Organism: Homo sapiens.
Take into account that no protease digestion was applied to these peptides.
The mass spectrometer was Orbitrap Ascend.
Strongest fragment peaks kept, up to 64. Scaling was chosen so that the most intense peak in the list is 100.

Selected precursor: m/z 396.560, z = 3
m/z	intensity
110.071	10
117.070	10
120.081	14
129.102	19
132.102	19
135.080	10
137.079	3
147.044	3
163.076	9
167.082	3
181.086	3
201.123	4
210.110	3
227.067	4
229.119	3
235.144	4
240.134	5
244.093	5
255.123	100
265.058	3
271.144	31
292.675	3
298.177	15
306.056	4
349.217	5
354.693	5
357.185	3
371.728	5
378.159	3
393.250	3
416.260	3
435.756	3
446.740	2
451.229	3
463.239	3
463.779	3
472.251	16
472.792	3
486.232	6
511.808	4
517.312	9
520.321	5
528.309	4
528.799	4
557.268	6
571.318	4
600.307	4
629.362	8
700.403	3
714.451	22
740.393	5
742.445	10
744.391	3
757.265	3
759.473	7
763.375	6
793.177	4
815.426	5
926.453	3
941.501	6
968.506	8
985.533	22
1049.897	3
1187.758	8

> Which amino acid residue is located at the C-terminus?
Leucine or isoleucine, symbol L/I.

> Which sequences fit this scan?
KEKSGVIQDAL (confidence 99%)

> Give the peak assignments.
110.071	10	unknown
117.070	10	unknown
120.081	14	unknown
129.102	19	unknown
132.102	19	y1
135.080	10	unknown
137.079	3	unknown
147.044	3	unknown
163.076	9	unknown
167.082	3	unknown
181.086	3	unknown
201.123	4	unknown
210.110	3	unknown
227.067	4	unknown
229.119	3	unknown
235.144	4	unknown
240.134	5	b2-H2O
244.093	5	unknown
255.123	100	unknown
265.058	3	unknown
271.144	31	unknown
292.675	3	unknown
298.177	15	unknown
306.056	4	unknown
349.217	5	unknown
354.693	5	unknown
357.185	3	unknown
371.728	5	b7²⁺
378.159	3	unknown
393.250	3	unknown
416.260	3	unknown
435.756	3	b8²⁺
446.740	2	unknown
451.229	3	unknown
463.239	3	unknown
463.779	3	unknown
472.251	16	unknown
472.792	3	unknown
486.232	6	unknown
511.808	4	unknown
517.312	9	unknown
520.321	5	unknown
528.309	4	unknown
528.799	4	unknown
557.268	6	unknown
571.318	4	unknown
600.307	4	unknown
629.362	8	b6
700.403	3	unknown
714.451	22	a7
740.393	5	unknown
742.445	10	b7
744.391	3	unknown
757.265	3	unknown
759.473	7	unknown
763.375	6	unknown
793.177	4	unknown
815.426	5	unknown
926.453	3	unknown
941.501	6	unknown
968.506	8	b9-NH3
985.533	22	b9
1049.897	3	unknown
1187.758	8	unknown
Probable co-eluting peptide: REAEALTQRL (3+), giving y3 416.26, b4 486.23, y4 517.31, b5 557.27